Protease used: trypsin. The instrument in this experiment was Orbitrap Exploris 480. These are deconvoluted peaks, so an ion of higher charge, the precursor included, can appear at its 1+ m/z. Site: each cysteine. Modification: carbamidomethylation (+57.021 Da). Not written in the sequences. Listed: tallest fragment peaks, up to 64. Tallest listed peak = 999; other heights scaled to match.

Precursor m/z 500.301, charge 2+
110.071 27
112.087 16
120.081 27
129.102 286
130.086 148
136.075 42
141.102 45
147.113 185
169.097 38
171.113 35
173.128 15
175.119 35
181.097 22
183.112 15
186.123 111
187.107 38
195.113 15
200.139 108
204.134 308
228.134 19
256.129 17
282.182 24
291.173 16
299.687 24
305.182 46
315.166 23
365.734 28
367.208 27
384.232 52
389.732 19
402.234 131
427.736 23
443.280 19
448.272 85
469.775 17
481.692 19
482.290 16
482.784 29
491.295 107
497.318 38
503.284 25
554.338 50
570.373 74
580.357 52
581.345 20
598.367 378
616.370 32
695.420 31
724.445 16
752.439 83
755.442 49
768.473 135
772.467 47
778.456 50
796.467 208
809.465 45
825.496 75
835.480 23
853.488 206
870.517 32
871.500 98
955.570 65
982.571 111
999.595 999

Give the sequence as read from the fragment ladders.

Precursor (2+) at m/z 500.301: neutral mass 998.587 Da.

y series (read from the C-terminus; start 19.018, water plus a proton):
y1 147.113: +128.095 = K
y2 204.134: +57.021 = G
y3 305.182: +101.048 = T
y4 402.234: +97.052 = P
y5 503.284: +101.050 = T
y6 616.370: +113.086 = L/I
y7 772.467: +156.097 = R
From the last y ion to the whole peptide (MH+): 227.13 = a gap consistent with A + R, or L/I + N, or Q + V

b ions: N-terminus first, starting mass one proton (1.007):
b2 228.134: +227.127 = a gap consistent with A + R, or L/I + N, or Q + V
b3 384.232: +156.098 = R
b4 497.318: +113.086 = L/I
b5 598.367: +101.049 = T
b6 695.420: +97.053 = P
b7 796.467: +101.047 = T
b8 853.488: +57.021 = G
From: last b ion; to: whole peptide (MH+ - H2O); difference: 128.10 = K

Reading, N- to C-terminus: [227.127 Da]RLTPTGK (unresolved stretches are given as masses). Each L may be isoleucine.

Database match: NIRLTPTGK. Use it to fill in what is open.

Gap 227.127 -> NI (227.127)
Total: 998.587 Da calculated, 998.587 Da from the precursor.

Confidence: 99%
Ion assignments:
parent 999.595
b5 598.367
y2 204.134
y1-H2O 129.102
b7 796.467
b8 853.488
y1 147.113
y1-NH3 130.086
a7 768.473
y4 402.234
y2-H2O 186.123
a2 200.139
parent-H2O^2 491.295
a8 825.496
a5 570.373
b5-H2O 580.357
b3 384.232
b7-H2O 778.456
y7-NH3 755.442
y7 772.467
y3 305.182
y2-NH3 187.107
b4 497.318
y6 616.370
b6 695.420
b3-NH3 367.208
y5 503.284
b5^2 299.687
b8-H2O 835.480
b5-NH3 581.345
b7-H2O^2 389.732
b2 228.134
y8^2 443.280
int(PTG) 256.129
b5-NH3^2 291.173
R-NH3 immonium 112.087